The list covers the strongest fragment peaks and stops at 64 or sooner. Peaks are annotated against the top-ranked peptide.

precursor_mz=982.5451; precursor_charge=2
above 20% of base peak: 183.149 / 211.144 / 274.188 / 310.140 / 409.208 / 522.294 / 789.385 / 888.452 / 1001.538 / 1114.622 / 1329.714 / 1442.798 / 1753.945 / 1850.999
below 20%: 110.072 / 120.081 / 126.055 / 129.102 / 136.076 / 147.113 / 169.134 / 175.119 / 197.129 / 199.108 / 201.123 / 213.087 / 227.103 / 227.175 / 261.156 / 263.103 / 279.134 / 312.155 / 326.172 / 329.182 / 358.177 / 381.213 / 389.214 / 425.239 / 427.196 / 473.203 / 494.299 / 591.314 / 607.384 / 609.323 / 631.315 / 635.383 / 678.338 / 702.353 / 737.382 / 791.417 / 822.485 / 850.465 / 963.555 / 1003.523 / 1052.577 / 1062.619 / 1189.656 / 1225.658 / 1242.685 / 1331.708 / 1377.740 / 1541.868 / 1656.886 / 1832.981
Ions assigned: 1851.00 is y17+ | 1753.95 is y16+ | 274.19 is y2+ | 1329.71 is y12+ | 888.45 is y8+ | 1001.54 is y9+ | 522.29 is b5+ | 183.15 is a2+ | 409.21 is PPDV internal | 1442.80 is y13+ | 789.39 is y7+ | 1114.62 is y10+ | 310.14 is PPD internal | 211.14 is b2+ | 1242.69 is y11+ | 175.12 is y1+ | 1832.98 is y17-H2O+ | 494.30 is a5+ | 850.47 is b8+ | 312.16 is PDV internal | 963.56 is b9+ | 1541.87 is y14+ | 213.09 is PD internal | 702.35 is y6+ | 609.32 is PPDVLS internal | 425.24 is PDVL internal | 1656.89 is y15+ | 635.38 is b6+ | 631.32 is y5+ | 329.18 is LSQ internal | 607.38 is a6+ | 227.18 is LI internal | 201.12 is LS internal | 1225.66 is y11-NH3+ | 389.21 is y3+
ID: IPPDVLSQLIVSANQDVR (prob. 0.99)
Mods: none
Formula: C86H146N24O28
Calculated monoisotopic mass: 1963.0738 Da
Share of listed intensity explained: 76%
Bonds covered: 16 of 17
Precursor neutral mass: 1963.076 Da

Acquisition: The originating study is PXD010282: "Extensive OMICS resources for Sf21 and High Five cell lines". Species listed for the study: Spodoptera frugiperda and Trichoplusia ni. The digestion used trypsin. Fragment m/z values are singly charged equivalents where a charge could be assigned, and as recorded otherwise.